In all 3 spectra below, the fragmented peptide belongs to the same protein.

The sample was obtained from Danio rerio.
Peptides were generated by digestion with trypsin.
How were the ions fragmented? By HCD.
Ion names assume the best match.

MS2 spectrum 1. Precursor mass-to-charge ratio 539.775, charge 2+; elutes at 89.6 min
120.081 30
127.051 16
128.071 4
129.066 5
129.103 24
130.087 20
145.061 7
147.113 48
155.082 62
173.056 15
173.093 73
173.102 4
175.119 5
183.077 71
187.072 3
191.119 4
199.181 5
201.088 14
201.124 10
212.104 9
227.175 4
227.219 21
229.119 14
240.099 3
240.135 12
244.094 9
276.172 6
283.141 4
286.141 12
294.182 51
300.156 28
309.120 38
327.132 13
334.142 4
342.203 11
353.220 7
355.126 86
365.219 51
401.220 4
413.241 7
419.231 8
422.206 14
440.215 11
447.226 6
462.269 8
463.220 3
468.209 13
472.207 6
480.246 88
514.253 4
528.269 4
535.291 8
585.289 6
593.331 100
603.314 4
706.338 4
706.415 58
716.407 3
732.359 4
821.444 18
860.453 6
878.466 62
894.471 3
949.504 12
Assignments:
120.081  imm. F
129.066  int AG
129.103  y1-H2O
130.087  y1-NH3
145.061  int GD-CO
147.113  y1
173.056  int GD
173.093  a2
183.077  b2-H2O
187.072  int DA
199.181  int LL-CO
201.088  b2
201.124  int DL-CO
227.175  int LL
229.119  int DL
240.099  b3-H2O
244.094  int AGD
276.172  y2-H2O
286.141  int GDL
294.182  y2
300.156  int LDA
334.142  int DAF
342.203  int DLL
355.126  b4-H2O
365.219  y3
413.241  int LLDA
447.226  int LDAF
463.220  y4-NH3
468.209  b5-H2O
480.246  y4
593.331  y5
706.415  y6
821.444  y7
860.453  y8-H2O
878.466  y8
949.504  y9
Candidate: EAGDLLDAFK 99%

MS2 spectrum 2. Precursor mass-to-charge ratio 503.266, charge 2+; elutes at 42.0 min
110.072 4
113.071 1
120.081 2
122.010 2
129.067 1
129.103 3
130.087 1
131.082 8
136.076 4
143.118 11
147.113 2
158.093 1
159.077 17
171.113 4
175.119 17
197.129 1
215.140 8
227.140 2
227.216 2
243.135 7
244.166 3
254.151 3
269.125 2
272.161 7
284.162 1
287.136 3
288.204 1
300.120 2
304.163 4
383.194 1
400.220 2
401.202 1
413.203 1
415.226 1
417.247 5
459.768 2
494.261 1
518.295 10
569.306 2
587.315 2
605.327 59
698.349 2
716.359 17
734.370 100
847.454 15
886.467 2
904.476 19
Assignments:
131.082  a2
143.118  int GI-CO
158.093  y1-NH3
159.077  b2
171.113  int GI
175.119  y1
197.129  int TL-H2O
215.140  int TL
243.135  int IE
244.166  a3
254.151  b3-H2O
272.161  b3
287.136  y2-NH3
304.163  y2
383.194  b4-H2O
400.220  y3-NH3
401.202  b4
415.226  y7-H2O(2+)
417.247  y3
494.261  p-H2O(2+)
518.295  y4
587.315  y5-H2O
605.327  y5
716.359  y6-H2O
734.370  y6
847.454  y7
886.467  y8-H2O
904.476  y8
Candidate: TGIESTLER 99%

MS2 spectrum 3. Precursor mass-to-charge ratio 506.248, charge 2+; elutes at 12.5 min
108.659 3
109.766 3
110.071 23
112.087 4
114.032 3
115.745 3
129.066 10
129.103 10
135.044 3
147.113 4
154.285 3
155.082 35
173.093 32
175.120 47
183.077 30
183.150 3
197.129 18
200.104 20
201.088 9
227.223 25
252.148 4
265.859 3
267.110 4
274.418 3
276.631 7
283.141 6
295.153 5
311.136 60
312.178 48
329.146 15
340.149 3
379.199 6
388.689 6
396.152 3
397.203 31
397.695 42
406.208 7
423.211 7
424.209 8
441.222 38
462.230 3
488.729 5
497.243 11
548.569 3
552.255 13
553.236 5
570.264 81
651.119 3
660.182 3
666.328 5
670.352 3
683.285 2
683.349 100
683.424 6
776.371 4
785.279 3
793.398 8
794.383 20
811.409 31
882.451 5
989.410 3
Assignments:
110.071  imm. H
112.087  imm. R-NH3
173.093  a2
175.120  y1
183.077  b2-H2O
200.104  int AQ
201.088  b2
267.110  int EH
276.631  y4-H2O(2+)
295.153  y2-NH3
311.136  b3-H2O
312.178  y2
329.146  b3
396.152  int EEH
397.203  y6-H2O(2+)
397.695  y6-NH3(2+)
406.208  y6(2+)
423.211  y3-H2O
441.222  y3
497.243  p-H2O(2+)
552.255  y4-H2O
553.236  y4-NH3
570.264  y4
666.328  y5-NH3
683.285  b6-NH3
683.349  y5
793.398  y6-H2O
794.383  y6-NH3
811.409  y6
882.451  y7
Candidate: EAQLEEHR 99%

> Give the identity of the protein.
Eukaryotic translation initiation factor 4 gamma 1-like isoform X1 (eif4g1b, A0AC58HE06).